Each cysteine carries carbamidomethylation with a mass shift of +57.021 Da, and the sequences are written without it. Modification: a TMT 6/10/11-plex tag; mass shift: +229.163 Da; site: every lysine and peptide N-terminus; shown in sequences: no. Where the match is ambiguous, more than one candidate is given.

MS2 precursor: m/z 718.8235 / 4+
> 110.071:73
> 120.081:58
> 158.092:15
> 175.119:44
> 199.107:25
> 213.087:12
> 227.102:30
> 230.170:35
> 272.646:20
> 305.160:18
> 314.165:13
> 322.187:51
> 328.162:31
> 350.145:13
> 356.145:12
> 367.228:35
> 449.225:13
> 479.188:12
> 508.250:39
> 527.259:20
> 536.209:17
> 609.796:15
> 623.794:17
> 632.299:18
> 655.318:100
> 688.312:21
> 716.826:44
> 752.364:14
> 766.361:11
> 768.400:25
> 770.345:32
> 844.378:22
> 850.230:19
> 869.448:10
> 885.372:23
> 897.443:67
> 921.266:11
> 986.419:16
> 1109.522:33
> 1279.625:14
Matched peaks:
| m/z | ion |
|---|---|
| 175.119 | y1 |
| 322.187 | y2 |
| 508.250 | y4 |
| 770.345 | y6 |
| 885.372 | y7 |
| 986.419 | y8 |
| 367.228 | b1 |
| 527.259 | b2 |
| 655.318 | b3 |
| 328.162 | b3^2 |
| 768.400 | b4 |
| 897.443 | b5 |
| 449.225 | b5^2 |
| 1109.522 | b7 |
| 623.794 | b8^2 |
| 688.312 | b9^2 |
| 716.826 | b10^2 |
| 766.361 | b11^2 |
| 158.092 | y1-17 |
| 305.160 | y2-17 |
| 869.448 | a5 |
| 199.107 | int(EP-28) |
| 213.087 | int(PD) |
| 227.102 | int(EP) |
| 350.145 | int(PDH) |
| 356.145 | int(PEE) |
| 479.188 | int(EPDH) |
| 536.209 | int(PDHEG) |
| 110.071 | imm(H) |
| 120.081 | imm(F) |
| 230.170 | intact tag |
Best hit: HCQLEPDHEGVPEETDDFGEFR
Probability correct: 0.98
Share of listed intensity explained: 87% | Bonds covered: 16 of 21 | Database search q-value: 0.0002 | Residues whose order the peaks leave open: P6-D7, P12-E14, D17-F18, G19-E20

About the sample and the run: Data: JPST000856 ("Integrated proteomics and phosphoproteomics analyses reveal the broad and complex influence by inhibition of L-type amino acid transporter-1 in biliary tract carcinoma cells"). The sample was obtained from Homo sapiens. Conditions of this sample: strain: KKU-213; material: biliary tract cancer cells; extract: whole proteome. Protease: trypsin. Run on Q Exactive.